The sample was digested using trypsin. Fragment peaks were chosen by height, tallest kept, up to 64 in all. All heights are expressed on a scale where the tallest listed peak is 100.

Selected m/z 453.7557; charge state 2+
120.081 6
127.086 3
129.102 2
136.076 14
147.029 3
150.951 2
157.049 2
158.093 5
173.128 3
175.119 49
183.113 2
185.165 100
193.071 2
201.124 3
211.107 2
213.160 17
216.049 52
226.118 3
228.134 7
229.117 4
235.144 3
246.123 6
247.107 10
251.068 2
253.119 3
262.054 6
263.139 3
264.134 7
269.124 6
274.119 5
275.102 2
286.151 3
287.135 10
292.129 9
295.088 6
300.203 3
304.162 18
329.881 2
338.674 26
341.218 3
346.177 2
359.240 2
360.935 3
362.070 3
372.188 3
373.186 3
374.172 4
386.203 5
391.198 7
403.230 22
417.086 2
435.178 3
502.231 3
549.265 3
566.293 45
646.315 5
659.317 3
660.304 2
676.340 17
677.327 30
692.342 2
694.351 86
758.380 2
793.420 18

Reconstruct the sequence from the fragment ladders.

Given a precursor m/z of 453.7557 and a charge of 2+, the neutral mass equals 905.497 Da.

The y series goes from the C-terminus, and its starting value is water plus a proton (19.018):
y1 175.119: +156.101 = R
y2 304.162: +129.043 = E
y3 403.230: +99.068 = V
y4 566.293: +163.063 = Y
y5 694.351: +128.058 = Q
y6 793.420: +99.069 = V
Intact peptide (MH+) less the final y ion: 113.08 = L/I

b ions: N-terminus first, starting mass one proton (1.007):
b2 213.160: +212.153 = a mass that would fit L/I + V
b3 341.218: +128.058 = Q

We match the spectrum to LVQYVER, calculated mass 905.497 Da. Caveat: nothing in these steps tells L from I.

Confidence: 99%
Assignments:
136.076  imm Y
158.093  y1-NH3
175.119  y1
185.165  a2
201.124  internal-VE-CO
211.107  internal-VE-H2O
213.160  b2
228.134  internal-VQ
229.117  internal-VE
235.144  internal-YV-CO
263.139  internal-YV
264.134  internal-QY-CO
286.151  y2-H2O
287.135  y2-NH3
292.129  internal-QY
304.162  y2
338.674  y5-H2O 2+
341.218  b3
386.203  y3-NH3
391.198  internal-VQY
403.230  y3
549.265  y4-NH3
566.293  y4
676.340  y5-H2O
677.327  y5-NH3
694.351  y5
793.420  y6